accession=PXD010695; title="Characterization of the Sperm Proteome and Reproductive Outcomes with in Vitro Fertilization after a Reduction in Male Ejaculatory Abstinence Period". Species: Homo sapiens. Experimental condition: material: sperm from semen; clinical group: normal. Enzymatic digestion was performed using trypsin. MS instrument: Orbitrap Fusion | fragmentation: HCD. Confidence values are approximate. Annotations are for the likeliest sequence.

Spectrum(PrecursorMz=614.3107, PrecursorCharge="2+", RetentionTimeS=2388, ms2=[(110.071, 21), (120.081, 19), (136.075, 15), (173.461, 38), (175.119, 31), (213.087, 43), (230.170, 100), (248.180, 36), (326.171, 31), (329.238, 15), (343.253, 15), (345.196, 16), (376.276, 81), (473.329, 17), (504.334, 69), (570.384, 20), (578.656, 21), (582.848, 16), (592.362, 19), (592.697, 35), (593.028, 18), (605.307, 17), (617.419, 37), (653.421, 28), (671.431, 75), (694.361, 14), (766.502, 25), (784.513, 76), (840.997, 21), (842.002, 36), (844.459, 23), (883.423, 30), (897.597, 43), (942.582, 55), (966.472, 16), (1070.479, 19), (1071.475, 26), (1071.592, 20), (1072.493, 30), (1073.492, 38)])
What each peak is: 175.119 is y1 | 883.423 is y8 | 345.196 is b1 | 694.361 is b4 | 966.472 is b7 | 605.307 is parent-H2O++ | 136.075 is immonium Y | 230.170 is cleaved tag
Peptide: (tmt)-DYSVSANSR
Confidence: high
Molecular formula: C48[13C]4H83N14[15N]O19 | Theoretical neutral mass: 1226.6094 Da | Mass error: -2.1 ppm | Bonds covered: 4 of 8 | Protein match: L-lactate dehydrogenase C chain (LDHC, P07864) | Taxon: Homo sapiens